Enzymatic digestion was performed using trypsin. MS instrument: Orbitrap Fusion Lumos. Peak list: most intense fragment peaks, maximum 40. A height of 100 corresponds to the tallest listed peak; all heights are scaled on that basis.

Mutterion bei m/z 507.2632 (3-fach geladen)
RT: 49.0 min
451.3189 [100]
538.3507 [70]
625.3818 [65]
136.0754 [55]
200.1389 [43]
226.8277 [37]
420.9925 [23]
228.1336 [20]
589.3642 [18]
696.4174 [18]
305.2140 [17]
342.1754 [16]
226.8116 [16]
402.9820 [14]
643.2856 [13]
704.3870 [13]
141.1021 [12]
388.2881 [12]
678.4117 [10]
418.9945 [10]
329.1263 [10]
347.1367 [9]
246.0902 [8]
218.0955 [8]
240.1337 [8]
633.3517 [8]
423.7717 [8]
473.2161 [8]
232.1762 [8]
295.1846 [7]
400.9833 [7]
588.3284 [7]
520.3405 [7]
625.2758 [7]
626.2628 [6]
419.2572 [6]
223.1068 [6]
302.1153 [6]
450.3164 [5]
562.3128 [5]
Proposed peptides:
1) NINMTSYASSK(+304.21): very strong, 99%
Mods: a TMTpro tag on K11; Calculated mass: 1518.7673 Da; Matched intensity: 66%; Backbone bonds with an ion: 7 of 10; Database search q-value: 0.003; Residues the ladder does not order: N1-I2, T5-Y7
Labelled peaks:
- 136.0754: imm Y
- 200.1389: a2
- 218.0955: NM-CO internal
- 228.1336: b2
- 246.0902: NM internal
- 305.2140: intact tag
- 329.1263: NMT-H2O internal
- 342.1754: b3
- 347.1367: NMT internal
- 451.3189: y1
- 473.2161: b4
- 520.3405: y2-H2O
- 538.3507: y2
- 625.3818: y3
- 643.2856: b6-H2O
- 678.4117: y4-H2O
- 696.4174: y4